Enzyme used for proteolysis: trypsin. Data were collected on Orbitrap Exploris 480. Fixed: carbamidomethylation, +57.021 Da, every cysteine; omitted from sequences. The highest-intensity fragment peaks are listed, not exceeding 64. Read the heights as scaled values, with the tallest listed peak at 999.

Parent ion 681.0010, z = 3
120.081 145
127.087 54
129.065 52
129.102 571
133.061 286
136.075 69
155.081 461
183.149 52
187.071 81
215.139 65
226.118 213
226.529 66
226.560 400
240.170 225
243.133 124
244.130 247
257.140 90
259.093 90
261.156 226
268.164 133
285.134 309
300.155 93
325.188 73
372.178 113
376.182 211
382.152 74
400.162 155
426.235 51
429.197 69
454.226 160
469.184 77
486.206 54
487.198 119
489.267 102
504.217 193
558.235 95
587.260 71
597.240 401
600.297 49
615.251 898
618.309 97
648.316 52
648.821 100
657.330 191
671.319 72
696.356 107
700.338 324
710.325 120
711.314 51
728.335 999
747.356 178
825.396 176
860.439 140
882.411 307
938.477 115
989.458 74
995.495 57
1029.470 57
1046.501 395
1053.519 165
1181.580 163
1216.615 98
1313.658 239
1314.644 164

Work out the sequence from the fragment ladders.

Precursor m/z 681.0010 at 3+ works out to 2039.981 Da neutral mass.

With water plus a proton (19.018) as the starting point, the y ladder from the C-terminus reads:
y1 133.061: +114.043 = N
y2 261.156: +128.095 = K
y3 376.182: +115.026 = D
y4 489.267: +113.085 = L/I
y5 618.309: +129.042 = E
y6 747.356: +129.047 = E
y7 860.439: +113.083 = L/I
y? 1046.501: +186.062 = perhaps W, or A + D, or E + G (order unknown)
y? 1216.615: +170.114 = perhaps A + V, or G + L/I (order unknown)
y? 1313.658: +97.043 = P
From: last y ion; to: whole peptide (MH+); difference: 727.33 = an unread stretch

b ladder from the N-terminus, baseline proton = 1.007:
b2 285.134: +284.127 = perhaps F + H (order unknown)
b3 400.162: +115.028 = D
b4 487.198: +87.036 = S
b5 615.251: +128.053 = Q
b6 728.335: +113.084 = L/I
b7 825.396: +97.061 = P
b8 882.411: +57.015 = G
b9 995.495: +113.084 = L/I

Together the steps give [gap 284.127]DSQLPGL[gap 186.062]LEELDKN, with each open stretch written as its mass. L is written for L/I.

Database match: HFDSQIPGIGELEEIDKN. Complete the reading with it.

284.127 = HF (calculated 284.127)
186.062 = GE (calculated 186.064)
The whole peptide comes to 2039.980 Da, against 2039.981 measured.

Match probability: 99%
Fragment ions: y1 = 133.06, y2 = 261.16, y3 = 376.18, y4 = 489.27, y5 = 618.31, y6 = 747.36, y7 = 860.44, y9 = 1046.50, y11 = 1216.62, y12 = 1313.66, y12(2+) = 657.33, b2 = 285.13, b3 = 400.16, b4 = 487.20, b5 = 615.25, b6 = 728.34, b7 = 825.40, b8 = 882.41, b9 = 995.50, y2-17 = 244.13, y5-18 = 600.30, y9-17 = 1029.47, y12-17(2+) = 648.82, b3-18 = 382.15, b4-18 = 469.18, b5-18 = 597.24, b6-18 = 710.33, b6-17 = 711.31, a2 = 257.14, a5 = 587.26, a6 = 700.34, internal PG-28 = 127.09, internal PG = 155.08, internal GE = 187.07, internal EL-28 = 215.14, internal EL = 243.13, internal EE = 259.09, internal IPG = 268.16, internal IGE = 300.16, internal PGIG = 325.19, internal ELE = 372.18, internal SQIP = 426.24, internal GELE = 429.20, internal PGIGE = 454.23, imm F = 120.08